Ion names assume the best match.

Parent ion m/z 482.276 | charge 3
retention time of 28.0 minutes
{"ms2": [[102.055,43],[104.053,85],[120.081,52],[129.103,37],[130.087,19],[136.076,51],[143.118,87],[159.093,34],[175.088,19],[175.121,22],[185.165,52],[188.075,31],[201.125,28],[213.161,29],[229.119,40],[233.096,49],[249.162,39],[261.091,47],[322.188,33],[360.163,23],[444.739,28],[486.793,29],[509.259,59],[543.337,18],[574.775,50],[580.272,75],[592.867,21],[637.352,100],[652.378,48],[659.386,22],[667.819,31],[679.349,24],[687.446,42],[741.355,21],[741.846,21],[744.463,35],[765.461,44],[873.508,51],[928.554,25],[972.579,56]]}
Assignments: y6 at 744.463, y7 at 873.508, y8 at 972.579, y8++ at 486.793, y9++ at 543.337, y10++ at 592.867, b2 at 261.091, b3 at 360.163, y1-H2O at 129.103, y1-NH3 at 130.087, a2 at 233.096, immonium E at 102.055, immonium M at 104.053
Interpretation: MEVIVEVEQLKK (fairly high, 90%)
Modified residues: none
Formula: C64H113N15O20S
Bonds covered: 5 of 11
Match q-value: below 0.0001
From protein: ATP-binding cassette domain-containing protein (GFC01_06470, A0A6N7IPH9)
Neutral mass: 1443.806 Da
Stretches of unproven order: M1-E2, V7-K12
Another precursor seems to contribute: GIVRPELVEEFR/3 at m/z 481.94, with y1 at 175.121, y2 at 322.188, y4 at 580.272, b6 at 652.378, y5 at 679.349, b7 at 765.461

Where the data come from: The sample derives from Desulfofundulus sp. TPOSR. Sample details: strain: TPOSR (DSM 110707); genome: GCF_011393055.1; material: cells; treatment: lactate (20 mM) as electron donor; time: mid-exponential phase. Proteins were cut into peptides with trypsin. Spectra were acquired by HCD fragmentation; the instrument was Orbitrap Exploris 480.